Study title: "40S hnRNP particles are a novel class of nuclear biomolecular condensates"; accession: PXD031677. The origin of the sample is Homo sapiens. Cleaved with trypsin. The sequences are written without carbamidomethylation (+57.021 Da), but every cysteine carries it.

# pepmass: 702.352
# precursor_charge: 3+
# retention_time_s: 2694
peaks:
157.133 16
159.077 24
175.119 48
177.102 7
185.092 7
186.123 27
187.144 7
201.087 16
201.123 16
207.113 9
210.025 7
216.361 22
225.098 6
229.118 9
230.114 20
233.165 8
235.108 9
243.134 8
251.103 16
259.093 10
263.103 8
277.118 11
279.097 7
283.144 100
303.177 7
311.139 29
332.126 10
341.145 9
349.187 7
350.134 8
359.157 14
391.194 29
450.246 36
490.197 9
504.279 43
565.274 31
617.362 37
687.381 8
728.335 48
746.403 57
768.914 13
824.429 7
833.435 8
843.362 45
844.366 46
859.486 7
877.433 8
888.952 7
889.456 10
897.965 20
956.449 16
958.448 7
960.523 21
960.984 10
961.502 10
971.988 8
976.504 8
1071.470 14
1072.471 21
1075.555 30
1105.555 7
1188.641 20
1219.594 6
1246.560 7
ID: YFEEYGKIDTIEIITDR
ID confidence: secure
Modified residues: none | Chemical formula: C96H145N21O32 | Theoretical neutral mass: 2104.0365 Da | Intensity explained: 52% | Bonds covered: 13 of 16 | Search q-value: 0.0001 | Protein's organism: Homo sapiens | Observed mass: 2104.034 Da | Termini: one end was not made by the enzyme
Assignments:
ion	m/z
y(1) +R	175.12
y(3) +TD	391.19
y(4) +I	504.28
y(5) +I	617.36
y(6) +E	746.40
y(7) +I	859.49
y(8) +T	960.52
y(9) +D	1075.56
y(10) +I	1188.64
y(12)++ +GK	687.38
y(13)++ +Y	768.91
y(14)++ +E	833.44
y(15)++ +E	897.97
b(2) +YF	311.14
b(10)	1246.56
y(14)-H2O++	824.43
y(15)-H2O++	888.95
y(15)-NH3++	889.46
a(2)	283.14
internal GK	186.12
internal ID-CO	201.12
internal ID	229.12
internal IE	243.13
internal EE	259.09
internal FE	277.12
internal YGK	349.19
internal EYG	350.13